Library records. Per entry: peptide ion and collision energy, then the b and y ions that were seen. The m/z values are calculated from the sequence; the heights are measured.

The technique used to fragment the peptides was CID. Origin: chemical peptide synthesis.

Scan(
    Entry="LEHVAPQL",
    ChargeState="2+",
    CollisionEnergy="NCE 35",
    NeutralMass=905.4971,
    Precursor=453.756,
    msms=[(132.102, 28, "y1"), (240.134, 1, "b4²⁺"), (243.134, 22, "b2"), (260.160, 11, "y2"), (275.653, 1, "b5²⁺"), (324.179, 41, "b6²⁺"), (332.692, 107, "y6²⁺"), (357.213, 296, "y3"), (380.193, 45, "b3"), (388.208, 1000, "b7²⁺"), (397.214, 10, "y7²⁺"), (428.250, 55, "y4"), (479.261, 73, "b4"), (527.319, 7, "y5"), (550.298, 437, "b5"), (647.351, 34, "b6"), (664.378, 15, "y6"), (775.410, 326, "b7"), (793.420, 10, "y7")]
)

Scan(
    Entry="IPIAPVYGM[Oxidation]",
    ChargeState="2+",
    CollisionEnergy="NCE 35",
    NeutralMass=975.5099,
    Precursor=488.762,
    msms=[(166.053, 295, "y1"), (211.144, 80, "b2"), (223.075, 417, "y2"), (324.228, 129, "b3"), (386.138, 909, "y3"), (395.265, 385, "b4"), (492.318, 1, "b5"), (582.259, 577, "y5"), (591.386, 1000, "b6"), (653.296, 92, "y6"), (754.450, 718, "b7"), (766.380, 21, "y7"), (811.471, 573, "b8"), (863.433, 7, "y8")]
)

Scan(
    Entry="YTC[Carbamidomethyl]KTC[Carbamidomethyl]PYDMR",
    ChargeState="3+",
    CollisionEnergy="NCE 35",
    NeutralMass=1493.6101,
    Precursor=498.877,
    msms=[(153.583, 3, "y2²⁺"), (175.119, 33, "y1"), (211.097, 21, "y3²⁺"), (265.118, 98, "b2"), (277.126, 12, "b4²⁺"), (306.159, 141, "y2"), (327.649, 13, "b5²⁺"), (341.155, 160, "y5²⁺"), (407.665, 105, "b6²⁺"), (421.170, 116, "y6²⁺"), (421.186, 116, "y3"), (425.149, 29, "b3"), (456.191, 89, "b7²⁺"), (535.742, 77, "y8²⁺"), (537.723, 27, "b8²⁺"), (553.244, 28, "b4"), (584.250, 51, "y4"), (595.236, 109, "b9²⁺"), (615.757, 1000, "y9²⁺"), (654.292, 29, "b5"), (660.757, 25, "b10²⁺"), (666.281, 336, "y10²⁺"), (681.302, 231, "y5"), (814.322, 55, "b6"), (841.333, 45, "y6"), (911.375, 7, "b7"), (942.381, 18, "y7"), (1070.476, 1, "y8"), (1074.438, 1, "b8"), (1189.465, 1, "b9")]
)

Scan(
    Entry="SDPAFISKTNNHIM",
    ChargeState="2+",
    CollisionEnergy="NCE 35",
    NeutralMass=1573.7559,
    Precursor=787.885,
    msms=[(263.142, 8, "y2"), (300.119, 6, "b3"), (371.156, 18, "b4"), (400.201, 13, "y3"), (429.219, 25, "y7²⁺"), (474.245, 3, "b9²⁺"), (514.244, 13, "y4"), (518.225, 91, "b5"), (529.277, 10, "y9²⁺"), (531.267, 1, "b10²⁺"), (588.288, 5, "b11²⁺"), (602.811, 63, "y10²⁺"), (628.287, 18, "y5"), (631.309, 91, "b6"), (638.329, 44, "y11²⁺"), (656.818, 255, "b12²⁺"), (686.856, 1000, "y12²⁺"), (713.360, 372, "b13²⁺"), (718.341, 36, "b7"), (729.335, 66, "y6"), (744.369, 14, "y13²⁺"), (846.436, 9, "b8"), (857.430, 52, "y7"), (944.462, 212, "y8"), (947.483, 22, "b9"), (1057.546, 122, "y9"), (1061.526, 11, "b10"), (1175.569, 29, "b11"), (1204.614, 45, "y10"), (1275.651, 9, "y11"), (1312.628, 21, "b12"), (1372.704, 6, "y12"), (1425.712, 1, "b13")]
)

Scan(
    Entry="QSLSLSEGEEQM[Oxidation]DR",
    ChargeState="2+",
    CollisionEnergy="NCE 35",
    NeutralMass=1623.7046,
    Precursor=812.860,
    msms=[(290.146, 27, "y2"), (329.182, 57, "b3"), (416.214, 28, "b4"), (437.181, 89, "y3"), (440.677, 5, "y7²⁺"), (505.198, 4, "y8²⁺"), (529.298, 33, "b5"), (548.714, 36, "y9²⁺"), (565.240, 197, "y4"), (605.256, 66, "y10²⁺"), (616.330, 4, "b6"), (648.772, 114, "y11²⁺"), (694.282, 272, "y5"), (705.314, 148, "y12²⁺"), (745.373, 58, "b7"), (748.830, 38, "y13²⁺"), (823.325, 88, "y6"), (880.346, 771, "y7"), (931.437, 45, "b9"), (1009.389, 359, "y8"), (1060.479, 74, "b10"), (1096.421, 1000, "y9"), (1188.538, 22, "b11"), (1209.505, 132, "y10"), (1296.537, 212, "y11"), (1335.573, 10, "b12"), (1409.621, 27, "y12"), (1450.600, 29, "b13"), (1496.653, 3, "y13")]
)

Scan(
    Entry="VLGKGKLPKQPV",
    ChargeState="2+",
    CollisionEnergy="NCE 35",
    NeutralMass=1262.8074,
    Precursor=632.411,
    msms=[(213.160, 30, "b2"), (215.139, 463, "y2"), (270.181, 28, "b3"), (341.218, 10, "y6²⁺"), (343.198, 77, "y3"), (397.268, 16, "b8²⁺"), (398.276, 82, "b4"), (405.266, 14, "y7²⁺"), (455.298, 58, "b5"), (461.316, 125, "b9²⁺"), (471.293, 67, "y4"), (525.345, 1000, "b10²⁺"), (526.335, 417, "y10²⁺"), (568.345, 795, "y5"), (573.872, 334, "b11²⁺"), (582.877, 475, "y11²⁺"), (583.393, 475, "b6"), (681.429, 107, "y6"), (696.477, 487, "b7"), (793.529, 10, "b8"), (809.524, 27, "y7"), (866.546, 482, "y8"), (921.624, 283, "b9"), (1049.683, 792, "b10"), (1051.662, 182, "y10"), (1146.736, 4, "b11")]
)

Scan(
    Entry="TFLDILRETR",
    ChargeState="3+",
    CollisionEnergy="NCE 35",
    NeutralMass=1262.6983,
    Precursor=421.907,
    msms=[(175.119, 1, "y1"), (203.108, 3, "y3²⁺"), (249.123, 99, "b2"), (276.167, 12, "y2"), (281.159, 2, "y4²⁺"), (337.701, 5, "y5²⁺"), (362.207, 7, "b3"), (394.243, 33, "y6²⁺"), (405.209, 2, "y3"), (430.255, 1, "b7²⁺"), (451.756, 45, "y7²⁺"), (477.234, 4, "b4"), (494.777, 2, "b8²⁺"), (508.298, 1000, "y8²⁺"), (545.301, 1, "b9²⁺"), (581.833, 77, "y9²⁺"), (590.318, 1, "b5"), (674.394, 1, "y5"), (703.403, 1, "b6"), (859.504, 1, "b7"), (988.546, 1, "b8")]
)

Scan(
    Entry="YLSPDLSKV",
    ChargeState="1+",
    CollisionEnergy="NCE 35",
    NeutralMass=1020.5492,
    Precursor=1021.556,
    msms=[(333.213, 39, "y3"), (364.187, 27, "b3"), (446.297, 235, "y4"), (461.239, 22, "b4"), (561.324, 56, "y5"), (576.266, 120, "b5"), (658.377, 1000, "y6"), (689.350, 281, "b6"), (745.409, 690, "y7"), (776.383, 252, "b7"), (858.493, 27, "y8"), (904.477, 369, "b8")]
)

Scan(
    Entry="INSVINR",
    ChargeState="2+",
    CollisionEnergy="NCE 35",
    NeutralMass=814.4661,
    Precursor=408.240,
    msms=[(175.119, 19, "y1"), (228.134, 462, "b2"), (251.161, 1, "y4²⁺"), (289.162, 99, "y2"), (294.677, 10, "y5²⁺"), (315.166, 113, "b3"), (351.698, 38, "y6²⁺"), (402.246, 434, "y3"), (414.235, 12, "b4"), (501.314, 159, "y4"), (527.319, 31, "b5"), (588.346, 1000, "y5"), (641.362, 8, "b6"), (702.389, 140, "y6")]
)

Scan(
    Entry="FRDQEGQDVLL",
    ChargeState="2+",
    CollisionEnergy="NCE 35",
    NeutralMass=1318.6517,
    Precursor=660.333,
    msms=[(245.186, 85, "y2"), (304.177, 20, "b2"), (344.254, 8, "y3"), (367.167, 1, "b6²⁺"), (419.204, 8, "b3"), (431.196, 4, "b7²⁺"), (459.281, 13, "y4"), (488.710, 31, "b8²⁺"), (538.244, 256, "b9²⁺"), (547.262, 35, "b4"), (586.799, 88, "y10²⁺"), (594.786, 1000, "b10²⁺"), (644.361, 34, "y6"), (676.305, 47, "b5"), (733.326, 12, "b6"), (773.404, 12, "y7"), (861.385, 63, "b7"), (901.463, 4, "y8"), (976.412, 50, "b8"), (1016.490, 19, "y9"), (1075.480, 388, "b9"), (1172.591, 2, "y10"), (1188.564, 18, "b10")]
)